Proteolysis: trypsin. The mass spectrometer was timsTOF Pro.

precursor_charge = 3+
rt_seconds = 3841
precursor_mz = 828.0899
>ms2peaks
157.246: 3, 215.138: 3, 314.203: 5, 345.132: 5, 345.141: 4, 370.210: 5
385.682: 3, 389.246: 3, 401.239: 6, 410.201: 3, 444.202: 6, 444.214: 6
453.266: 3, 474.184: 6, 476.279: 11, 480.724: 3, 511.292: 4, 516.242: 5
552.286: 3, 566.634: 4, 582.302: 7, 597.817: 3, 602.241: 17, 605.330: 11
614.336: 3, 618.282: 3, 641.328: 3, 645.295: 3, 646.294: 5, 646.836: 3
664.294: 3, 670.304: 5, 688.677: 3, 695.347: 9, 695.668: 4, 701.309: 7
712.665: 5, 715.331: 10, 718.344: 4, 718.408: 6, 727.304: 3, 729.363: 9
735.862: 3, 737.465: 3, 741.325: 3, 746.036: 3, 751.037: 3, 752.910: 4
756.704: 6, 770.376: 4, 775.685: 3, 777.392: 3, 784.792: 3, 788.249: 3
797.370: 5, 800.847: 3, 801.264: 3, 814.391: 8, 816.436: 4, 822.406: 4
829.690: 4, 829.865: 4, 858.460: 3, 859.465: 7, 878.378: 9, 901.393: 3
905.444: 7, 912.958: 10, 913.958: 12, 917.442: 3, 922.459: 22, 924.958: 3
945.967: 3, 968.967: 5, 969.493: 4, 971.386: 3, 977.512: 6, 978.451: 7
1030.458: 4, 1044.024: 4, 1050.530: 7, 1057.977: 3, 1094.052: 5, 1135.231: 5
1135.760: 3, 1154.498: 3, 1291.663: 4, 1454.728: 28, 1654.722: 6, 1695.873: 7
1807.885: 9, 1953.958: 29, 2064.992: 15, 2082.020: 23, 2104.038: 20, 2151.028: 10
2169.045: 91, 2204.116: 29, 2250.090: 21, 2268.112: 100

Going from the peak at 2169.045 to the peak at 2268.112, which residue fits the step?
It works out to 99.067, which fits valine (V) (residue mass 99.068).

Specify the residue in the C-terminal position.
Residue: lysine (K).

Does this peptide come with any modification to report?
Yes, the peptide has oxidation on M15.

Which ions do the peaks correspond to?
| m/z | ion |
|---|---|
| 215.138 | b2 |
| 314.203 | b3 |
| 345.141 | internal SQE |
| 370.210 | internal QLQ |
| 389.246 | y3 |
| 401.239 | b4 |
| 474.184 | internal SQEE |
| 476.279 | y4 |
| 511.292 | b5-H2O |
| 582.302 | y10(2+) |
| 605.330 | y5 |
| 718.408 | y6 |
| 756.704 | y19(3+) |
| 822.406 | p-NH3(3+) |
| 858.460 | y8-CH4SO |
| 905.444 | y8-NH3 |
| 912.958 | y15(2+) |
| 922.459 | y8 |
| 968.967 | y16-NH3(2+) |
| 1050.530 | y9 |
| 1291.663 | y11 |
| 1454.728 | y12 |
| 1695.873 | y14 |
| 1807.885 | y15-NH3 |
| 1953.958 | y16 |
| 2064.992 | y17-NH3 |
| 2082.020 | y17 |
| 2151.028 | y18-H2O |
| 2169.045 | y18 |
| 2204.116 | y19-CH4SO |
| 2250.090 | y19-H2O |
| 2268.112 | y19 |

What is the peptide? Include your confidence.
TIVSQEEQIYQLQGM[+15.9949]LESNKK
Est. probability: 99%